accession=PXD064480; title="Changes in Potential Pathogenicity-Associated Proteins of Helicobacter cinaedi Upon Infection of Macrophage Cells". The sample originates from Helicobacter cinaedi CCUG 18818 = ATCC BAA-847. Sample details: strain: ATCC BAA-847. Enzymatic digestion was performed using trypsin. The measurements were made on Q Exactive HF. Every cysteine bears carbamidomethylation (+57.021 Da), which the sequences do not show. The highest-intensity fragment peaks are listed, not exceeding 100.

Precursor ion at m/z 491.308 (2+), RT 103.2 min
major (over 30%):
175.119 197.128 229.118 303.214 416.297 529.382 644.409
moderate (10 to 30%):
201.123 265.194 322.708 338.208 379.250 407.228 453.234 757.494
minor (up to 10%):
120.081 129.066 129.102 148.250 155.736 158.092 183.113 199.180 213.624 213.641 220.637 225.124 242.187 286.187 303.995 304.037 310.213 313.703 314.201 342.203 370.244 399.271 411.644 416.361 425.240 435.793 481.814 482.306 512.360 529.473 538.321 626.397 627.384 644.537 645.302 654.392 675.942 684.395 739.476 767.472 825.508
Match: [-17.0265]-QILDIIKR
Confidence: very strong
PTMs: cyclisation to pyroglutamate on the N-terminus | Formula: C45H80N12O12 | Calculated mass: 980.6019 Da | Explained intensity: 88% | Cleavages seen: 7 of 7 | Source protein: Beta sliding clamp (dnaN, A0AAI8QI88) | Residues: 73-80 | Taxon: Helicobacter cinaedi | Observed mass: 980.601 Da | Order not shown by the fragments: none
Annotation: y5 at 644.41 | y4 at 529.38 | y3 at 416.30 | y1 at 175.12 | a2 at 197.13 | int. LD at 229.12 | y2 at 303.21 | y6 at 757.49 | b4 at 453.23 | y6++ at 379.25 | y5++ at 322.71 | int. LD-CO at 201.12 | b3 at 338.21 | y4++ at 265.19 | y5-NH3 at 627.38 | y2-NH3 at 286.19 | int. ILD at 342.20 | y5-H2O at 626.40 | y3-NH3 at 399.27 | b2 at 225.12 | a3 at 310.21 | y4-NH3 at 512.36 | int. IK at 242.19 | y6-H2O++ at 370.24 | y6-H2O at 739.48 | y1-NH3 at 158.09 | a4 at 425.24 | prec-H2O++ at 482.31 | y5-H2O++ at 313.70 | y7++ at 435.79